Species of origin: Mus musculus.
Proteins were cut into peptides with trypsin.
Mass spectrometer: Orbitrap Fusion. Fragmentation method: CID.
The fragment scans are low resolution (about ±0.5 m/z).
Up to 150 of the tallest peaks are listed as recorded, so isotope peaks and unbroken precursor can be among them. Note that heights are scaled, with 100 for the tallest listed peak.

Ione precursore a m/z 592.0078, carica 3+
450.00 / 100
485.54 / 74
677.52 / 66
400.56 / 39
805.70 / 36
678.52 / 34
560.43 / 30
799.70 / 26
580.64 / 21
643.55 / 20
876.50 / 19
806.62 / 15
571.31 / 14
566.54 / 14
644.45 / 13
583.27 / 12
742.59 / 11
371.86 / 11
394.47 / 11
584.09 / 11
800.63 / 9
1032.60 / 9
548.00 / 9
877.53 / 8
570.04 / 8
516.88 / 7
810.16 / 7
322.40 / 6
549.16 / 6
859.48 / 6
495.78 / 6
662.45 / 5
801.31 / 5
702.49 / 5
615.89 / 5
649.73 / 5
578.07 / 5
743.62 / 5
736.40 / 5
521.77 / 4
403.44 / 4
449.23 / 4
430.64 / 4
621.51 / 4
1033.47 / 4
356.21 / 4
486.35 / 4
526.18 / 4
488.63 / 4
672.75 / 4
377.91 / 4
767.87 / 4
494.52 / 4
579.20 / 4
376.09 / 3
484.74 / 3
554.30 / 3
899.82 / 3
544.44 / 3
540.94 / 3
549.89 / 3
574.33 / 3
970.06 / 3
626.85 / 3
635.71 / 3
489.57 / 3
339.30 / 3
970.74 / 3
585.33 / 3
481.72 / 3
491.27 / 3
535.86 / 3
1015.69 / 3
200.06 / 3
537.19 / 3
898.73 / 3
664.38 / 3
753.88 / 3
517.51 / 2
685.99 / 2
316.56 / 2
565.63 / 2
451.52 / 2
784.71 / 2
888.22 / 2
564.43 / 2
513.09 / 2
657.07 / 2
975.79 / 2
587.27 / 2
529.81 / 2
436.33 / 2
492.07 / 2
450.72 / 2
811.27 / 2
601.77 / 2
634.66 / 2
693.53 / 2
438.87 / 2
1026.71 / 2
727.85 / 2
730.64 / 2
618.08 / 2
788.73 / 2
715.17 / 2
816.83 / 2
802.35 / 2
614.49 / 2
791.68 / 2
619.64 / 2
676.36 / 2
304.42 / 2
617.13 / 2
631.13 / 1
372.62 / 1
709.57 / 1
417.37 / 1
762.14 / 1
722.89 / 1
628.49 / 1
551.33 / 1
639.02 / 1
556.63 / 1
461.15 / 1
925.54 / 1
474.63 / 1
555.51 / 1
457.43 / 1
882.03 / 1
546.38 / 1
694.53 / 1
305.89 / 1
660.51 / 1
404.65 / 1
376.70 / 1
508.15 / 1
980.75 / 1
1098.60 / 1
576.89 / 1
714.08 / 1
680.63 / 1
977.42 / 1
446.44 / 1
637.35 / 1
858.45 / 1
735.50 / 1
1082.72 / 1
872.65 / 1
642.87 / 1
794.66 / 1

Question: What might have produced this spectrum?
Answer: [TMT6plex]-ATAAVVGVAQPYLER (secure, 99%)

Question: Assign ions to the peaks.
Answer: 580.64 is y4 | 677.52 is y5 +P | 805.70 is y6 +Q | 876.50 is y7 +A | 975.79 is y8 +V | 1032.60 is y9 +G | 566.54 is y10(2+) +V | 544.44 is b4 | 643.55 is b5 +V | 742.59 is b6 +V | 371.86 is b6(2+) | 799.70 is b7 +G | 400.56 is b7(2+) | 898.73 is b8 +V | 450.00 is b8(2+) | 485.54 is b9(2+) +A | 678.52 is y5 M+1 | 743.62 is b6 M+1 | 806.62 is y6 M+1 | 877.53 is y7 M+1 | 1033.47 is y9 M+1

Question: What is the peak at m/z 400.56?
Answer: Ion b7(2+) is the peak at m/z 400.56: the first 7 residues (ATAAVVG), charge 2+.

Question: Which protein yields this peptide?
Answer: Cartilage intermediate layer protein 2 (Cilp2, D3Z7H8), residues 833 to 847.

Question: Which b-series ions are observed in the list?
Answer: b4, b5, b6, b7, b8 and b9.

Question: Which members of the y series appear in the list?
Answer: y4, y5, y6, y7, y8, y9 and y10.